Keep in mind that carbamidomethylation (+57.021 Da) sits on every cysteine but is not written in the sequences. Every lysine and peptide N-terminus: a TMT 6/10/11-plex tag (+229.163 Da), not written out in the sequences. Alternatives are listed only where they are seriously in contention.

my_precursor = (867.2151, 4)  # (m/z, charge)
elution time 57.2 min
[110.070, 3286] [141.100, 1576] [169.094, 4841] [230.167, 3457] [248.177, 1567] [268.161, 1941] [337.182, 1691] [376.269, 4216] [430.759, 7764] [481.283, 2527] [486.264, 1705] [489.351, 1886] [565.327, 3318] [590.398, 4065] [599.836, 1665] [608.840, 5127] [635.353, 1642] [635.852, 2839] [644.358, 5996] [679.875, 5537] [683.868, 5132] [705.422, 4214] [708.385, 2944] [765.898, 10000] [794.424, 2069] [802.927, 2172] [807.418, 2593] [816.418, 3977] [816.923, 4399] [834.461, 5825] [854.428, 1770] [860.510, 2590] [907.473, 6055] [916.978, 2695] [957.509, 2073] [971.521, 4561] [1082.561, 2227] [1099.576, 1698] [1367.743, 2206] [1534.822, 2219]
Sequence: TKGDTPASAAGDTLSVPAPAVQHEDTIK selected as M+1
ID confidence: fairly confident
Alternatives: -
Mods: only the fixed ones
Elemental formula: C142[13C]12H253N36[15N]3O50
Calculated mass: 3463.8767 Da
Explained intensity: 85%
Order taken from the database: T1-D4, P6-A7, L14-V16, P17-A18, P19-V21
Annotated peaks: 110.070 -> H immonium, 141.100 -> int PA-CO, 169.094 -> int PA, 230.167 -> intact tag, 268.161 -> int VPA, 337.182 -> int PAPA, 376.269 -> y1, 430.759 -> b4^2, 481.283 -> b5^2, 486.264 -> y6^2, 489.351 -> y2, 565.327 -> b7^2, 590.398 -> y3, 608.840 -> b8^2, 635.852 -> b9-NH3^2, 644.358 -> b9^2, 679.875 -> b10^2, 683.868 -> y10^2, 705.422 -> y4, 708.385 -> b11^2, 765.898 -> b12^2, 807.418 -> b13-H2O^2, 816.418 -> b13^2, 816.923 -> b13^2+i, 834.461 -> y5, 860.510 -> b4, 907.473 -> b15-H2O^2, 971.521 -> y6, 1099.576 -> y7, 1534.822 -> y12

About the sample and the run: The biological material was derived from Mus musculus. Experimental condition: run type: fraction series; material: striatum; mixed conditions: vehicle + L-dopa and sitagliptin + L-dopa; fraction: fraction 05. enzyme=trypsin. Measured on Orbitrap Exploris 240 (HCD).